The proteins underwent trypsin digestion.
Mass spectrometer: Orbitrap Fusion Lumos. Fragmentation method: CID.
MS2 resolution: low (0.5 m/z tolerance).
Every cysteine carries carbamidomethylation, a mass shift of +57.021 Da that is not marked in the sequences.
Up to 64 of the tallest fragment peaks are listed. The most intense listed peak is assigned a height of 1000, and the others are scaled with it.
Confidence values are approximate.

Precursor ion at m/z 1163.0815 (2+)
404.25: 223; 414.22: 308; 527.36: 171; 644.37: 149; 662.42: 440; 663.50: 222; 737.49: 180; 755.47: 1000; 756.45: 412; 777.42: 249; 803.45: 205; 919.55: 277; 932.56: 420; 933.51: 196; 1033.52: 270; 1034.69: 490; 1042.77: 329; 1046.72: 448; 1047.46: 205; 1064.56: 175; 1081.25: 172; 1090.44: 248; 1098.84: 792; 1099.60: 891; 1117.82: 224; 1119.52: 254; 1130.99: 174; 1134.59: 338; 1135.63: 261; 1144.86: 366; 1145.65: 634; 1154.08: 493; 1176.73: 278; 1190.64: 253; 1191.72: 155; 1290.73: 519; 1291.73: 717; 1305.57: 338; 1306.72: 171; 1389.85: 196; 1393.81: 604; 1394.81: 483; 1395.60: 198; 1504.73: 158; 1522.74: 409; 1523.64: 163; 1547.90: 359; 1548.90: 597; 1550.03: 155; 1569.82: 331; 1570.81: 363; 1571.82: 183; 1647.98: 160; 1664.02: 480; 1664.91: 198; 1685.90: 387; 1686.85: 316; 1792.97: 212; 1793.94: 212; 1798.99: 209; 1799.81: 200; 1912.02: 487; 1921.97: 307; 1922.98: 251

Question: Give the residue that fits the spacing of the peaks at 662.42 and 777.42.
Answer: Difference 115.00, in line with aspartate (D) (residue mass 115.03).

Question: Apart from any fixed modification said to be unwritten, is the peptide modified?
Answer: The answer is no.

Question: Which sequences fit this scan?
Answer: KLGDILYEGCGVSRDEEGLSK (0.90)

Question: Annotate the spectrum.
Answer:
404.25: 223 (y4); 414.22: 308 (b4); 527.36: 171 (b5); 644.37: 149 (y6-H2O); 662.42: 440 (y6); 663.50: 222 (y6 13C); 737.49: 180 (n/a); 755.47: 1000 (n/a); 756.45: 412 (n/a); 777.42: 249 (y7); 803.45: 205 (b7); 919.55: 277 (n/a); 932.56: 420 (b8); 933.51: 196 (y8); 1033.52: 270 (n/a); 1034.69: 490 (n/a); 1042.77: 329 (y19(2+)); 1046.72: 448 (b19(2+)); 1047.46: 205 (n/a); 1064.56: 175 (n/a); 1081.25: 172 (n/a); 1090.44: 248 (n/a); 1098.84: 792 (n/a); 1099.60: 891 (n/a); 1117.82: 224 (n/a); 1119.52: 254 (y10); 1130.99: 174 (n/a); 1134.59: 338 (n/a); 1135.63: 261 (n/a); 1144.86: 366 (n/a); 1145.65: 634 (n/a); 1154.08: 493 (parent-H2O(2+)); 1176.73: 278 (y11); 1190.64: 253 (n/a); 1191.72: 155 (n/a); 1290.73: 519 (n/a); 1291.73: 717 (n/a); 1305.57: 338 (n/a); 1306.72: 171 (n/a); 1389.85: 196 (n/a); 1393.81: 604 (y13); 1394.81: 483 (y13 13C); 1395.60: 198 (n/a); 1504.73: 158 (y14-H2O); 1522.74: 409 (y14); 1523.64: 163 (y14 13C); 1547.90: 359 (n/a); 1548.90: 597 (b14); 1550.03: 155 (b14 13C); 1569.82: 331 (n/a); 1570.81: 363 (n/a); 1571.82: 183 (n/a); 1647.98: 160 (n/a); 1664.02: 480 (b15); 1664.91: 198 (b15 13C); 1685.90: 387 (y15); 1686.85: 316 (y15 13C); 1792.97: 212 (b16); 1793.94: 212 (b16 13C); 1798.99: 209 (y16); 1799.81: 200 (y16 13C); 1912.02: 487 (y17); 1921.97: 307 (b17); 1922.98: 251 (b17 13C)

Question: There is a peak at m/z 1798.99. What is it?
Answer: That peak, m/z 1798.99, is y16: the last 16 residues (LYEGCGVSRDEEGLSK), charge 1+.

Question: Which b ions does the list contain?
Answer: b4, b5, b7, b8, b14, b15, b16, b17 and b19.

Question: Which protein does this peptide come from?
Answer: Succinate dehydrogenase (sdhA, A0A9X5LTU8), residues 518 to 538.